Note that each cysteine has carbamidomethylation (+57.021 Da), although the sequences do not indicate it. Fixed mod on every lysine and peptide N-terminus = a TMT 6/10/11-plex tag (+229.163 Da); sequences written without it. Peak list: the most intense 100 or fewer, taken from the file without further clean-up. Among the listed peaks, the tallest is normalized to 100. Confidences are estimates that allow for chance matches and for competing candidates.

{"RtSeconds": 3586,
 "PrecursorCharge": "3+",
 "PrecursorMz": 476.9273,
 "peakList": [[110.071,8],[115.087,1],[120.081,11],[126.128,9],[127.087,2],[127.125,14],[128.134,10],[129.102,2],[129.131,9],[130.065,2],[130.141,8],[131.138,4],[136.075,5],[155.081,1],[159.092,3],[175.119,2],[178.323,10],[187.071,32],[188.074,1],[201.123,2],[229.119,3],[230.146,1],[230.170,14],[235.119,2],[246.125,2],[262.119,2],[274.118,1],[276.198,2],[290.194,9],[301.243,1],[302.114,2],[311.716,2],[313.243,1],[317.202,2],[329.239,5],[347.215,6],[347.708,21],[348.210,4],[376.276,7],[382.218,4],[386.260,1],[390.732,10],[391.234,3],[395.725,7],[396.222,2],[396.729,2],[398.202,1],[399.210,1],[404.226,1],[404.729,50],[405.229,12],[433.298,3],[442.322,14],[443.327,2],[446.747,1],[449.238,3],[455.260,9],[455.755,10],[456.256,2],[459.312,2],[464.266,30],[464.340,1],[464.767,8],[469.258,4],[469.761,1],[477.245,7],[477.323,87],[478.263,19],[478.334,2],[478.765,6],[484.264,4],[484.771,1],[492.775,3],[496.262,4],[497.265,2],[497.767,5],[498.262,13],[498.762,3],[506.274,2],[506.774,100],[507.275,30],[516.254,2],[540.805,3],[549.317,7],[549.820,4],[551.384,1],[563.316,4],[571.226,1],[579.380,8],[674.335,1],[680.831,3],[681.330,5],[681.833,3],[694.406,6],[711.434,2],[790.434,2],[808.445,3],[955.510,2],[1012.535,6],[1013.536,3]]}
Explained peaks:
b1: 329.239
b2: 442.322
b3: 579.380
b3²⁺: 290.194
b4: 694.406
b4²⁺: 347.708
b5: 808.445
b5²⁺: 404.729
b6: 955.510
b7: 1012.535
b7²⁺: 506.774
b8²⁺: 563.316
y2-H2O: 187.071
b5-H2O: 790.434
b5-H2O²⁺: 395.725
b6-H2O²⁺: 469.258
b7-H2O²⁺: 497.767
b7-NH3²⁺: 498.262
a1: 301.243
a3: 551.384
VE-CO internal: 201.123
VE internal: 229.119
NF internal: 262.119
imm H: 110.071
imm F: 120.081
whole tag: 230.170
reporter ion: 126.128
reporter ion: 127.125
reporter ion: 128.134
reporter ion: 129.131
reporter ion: 130.141
reporter ion: 131.138
y2-H2O isotope: 188.074
b4²⁺ isotope: 348.210
b5²⁺ isotope: 405.229
b2 isotope: 443.327
b6-H2O²⁺ isotope: 469.761
b7-NH3²⁺ isotope: 498.762
b7²⁺ isotope: 507.275
b7 isotope: 1013.536
Peptide: VIHDNFGIVEG
Match confidence: high, 99%
Modifications: only the fixed ones | Molecular formula: C62[13C]4H102N15[15N]O19 | Precursor mass error: -0.8 ppm | Explained intensity: 58% | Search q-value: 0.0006 | From protein: Glyceraldehyde-3-phosphate dehydrogenase (GAPDH, P04406) | Position in protein: 163-173 | Measured neutral mass: 1427.760 Da | Peptide ends: one end was not made by the enzyme | Order taken from the database: V9-G11

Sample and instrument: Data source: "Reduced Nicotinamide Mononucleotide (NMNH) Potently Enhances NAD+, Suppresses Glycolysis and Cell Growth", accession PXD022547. Sample species: Homo sapiens. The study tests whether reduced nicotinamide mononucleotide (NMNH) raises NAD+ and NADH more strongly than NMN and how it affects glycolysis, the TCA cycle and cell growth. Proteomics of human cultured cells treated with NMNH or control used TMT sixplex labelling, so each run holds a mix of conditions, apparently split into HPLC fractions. Conditions of this sample: material: cultured cells. Digestion of the proteins employed trypsin. Instrument and fragmentation method: Orbitrap Fusion Lumos, HCD.